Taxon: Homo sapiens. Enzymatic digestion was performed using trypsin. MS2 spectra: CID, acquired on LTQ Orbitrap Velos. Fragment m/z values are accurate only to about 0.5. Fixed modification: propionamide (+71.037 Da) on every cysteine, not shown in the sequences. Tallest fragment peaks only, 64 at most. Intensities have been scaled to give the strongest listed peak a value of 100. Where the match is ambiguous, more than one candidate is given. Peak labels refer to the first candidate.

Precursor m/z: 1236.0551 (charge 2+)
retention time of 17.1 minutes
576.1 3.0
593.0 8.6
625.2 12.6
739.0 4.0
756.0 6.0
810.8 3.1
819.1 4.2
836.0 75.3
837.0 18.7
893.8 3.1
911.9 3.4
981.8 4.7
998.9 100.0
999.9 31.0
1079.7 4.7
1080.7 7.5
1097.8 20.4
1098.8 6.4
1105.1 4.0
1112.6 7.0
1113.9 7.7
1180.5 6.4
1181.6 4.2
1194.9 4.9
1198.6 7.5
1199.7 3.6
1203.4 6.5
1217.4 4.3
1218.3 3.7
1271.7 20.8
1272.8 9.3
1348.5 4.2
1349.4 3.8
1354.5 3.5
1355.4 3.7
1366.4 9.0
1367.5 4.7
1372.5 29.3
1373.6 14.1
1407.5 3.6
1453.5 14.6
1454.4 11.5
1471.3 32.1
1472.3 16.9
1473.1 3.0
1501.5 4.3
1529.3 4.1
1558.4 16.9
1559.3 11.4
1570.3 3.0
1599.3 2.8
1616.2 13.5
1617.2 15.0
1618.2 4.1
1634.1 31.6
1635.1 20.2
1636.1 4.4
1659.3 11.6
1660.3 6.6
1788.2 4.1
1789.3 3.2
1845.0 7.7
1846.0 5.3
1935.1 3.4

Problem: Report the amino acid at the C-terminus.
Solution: Lysine, written K.

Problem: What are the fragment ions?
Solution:
  625.2 y6
  836.0 y8
  837.0 y8 isotope

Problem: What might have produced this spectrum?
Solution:
#1 VFCNM[+15.9949]ETGETCVYPNPANVPK: 0.99

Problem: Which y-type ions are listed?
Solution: y6 and y8.

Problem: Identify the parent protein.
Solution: Collagen alpha-1(II) chain (COL2A1, P02458), residues 1313 to 1333.

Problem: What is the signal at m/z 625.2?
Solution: For m/z 625.2, the assignment is y6: the last 6 residues (PANVPK), charge 1+.